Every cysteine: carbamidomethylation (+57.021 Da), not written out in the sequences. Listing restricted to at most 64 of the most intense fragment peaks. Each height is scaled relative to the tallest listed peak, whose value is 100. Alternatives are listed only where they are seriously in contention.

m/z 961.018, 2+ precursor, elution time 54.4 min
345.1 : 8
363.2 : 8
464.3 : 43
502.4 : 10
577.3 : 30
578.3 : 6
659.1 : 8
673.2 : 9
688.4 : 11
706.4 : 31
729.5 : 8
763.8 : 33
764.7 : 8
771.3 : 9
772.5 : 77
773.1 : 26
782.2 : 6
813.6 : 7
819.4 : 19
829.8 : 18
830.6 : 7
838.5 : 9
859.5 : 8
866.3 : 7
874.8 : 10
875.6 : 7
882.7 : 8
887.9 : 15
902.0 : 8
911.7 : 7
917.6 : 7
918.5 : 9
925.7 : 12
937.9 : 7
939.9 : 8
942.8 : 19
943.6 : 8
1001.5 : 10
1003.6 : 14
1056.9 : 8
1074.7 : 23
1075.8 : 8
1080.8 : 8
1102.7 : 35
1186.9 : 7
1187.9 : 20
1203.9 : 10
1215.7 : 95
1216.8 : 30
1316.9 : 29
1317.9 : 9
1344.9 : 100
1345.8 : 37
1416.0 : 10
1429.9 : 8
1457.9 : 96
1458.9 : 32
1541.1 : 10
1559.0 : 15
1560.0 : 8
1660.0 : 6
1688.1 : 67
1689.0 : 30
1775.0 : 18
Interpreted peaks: 363.2: y3, 464.3: y4, 577.3: y5, 706.4: y6, 918.5: y8, 1074.7: y9, 1203.9: y10, 1316.9: y11, 659.1: y11 2+, 1416.0: y12, 772.5: y13 2+, 911.7: y15 2+, 1003.6: b8, 502.4: b8 2+, 1102.7: b9, 1215.7: b10, 1344.9: b11, 673.2: b11 2+, 1457.9: b12, 729.5: b12 2+, 1559.0: b13, 1688.1: b14, 1775.0: b15, 688.4: y6-H2O, 1056.9: y9-H2O, 1429.9: a12, 1660.0: a14, 819.4: y7 or a7, 578.3: y5 13C, 1075.8: y9 13C, 1216.8: b10 13C, 1317.9: y11 13C, 1345.8: b11 13C, 1458.9: b12 13C, 1560.0: b13 13C, 1689.0: b14 13C
Call: VYDQVLERVIEITESK
Estimated confidence: secure
Modified residues: none | Calculated mass: 1920.0204 Da | Cleavages seen: 14 of 15 | Source protein: 1-pyrroline-5-carboxylate dehydrogenase 2 (putC, P94391) | Position in protein: 332-347 | Order taken from the database: Y2-D3

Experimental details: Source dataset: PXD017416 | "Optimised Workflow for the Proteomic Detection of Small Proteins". The analysed material came from Bacillus subtilis subsp. subtilis str. 168. Sample details: strain: 168 trp+; material: cells (intracellular proteins); extract: Lys-C digest; method: LTQ Orbitrap Elite, CID. The fragments were produced by CID. MS2 resolution: low (0.5 m/z tolerance).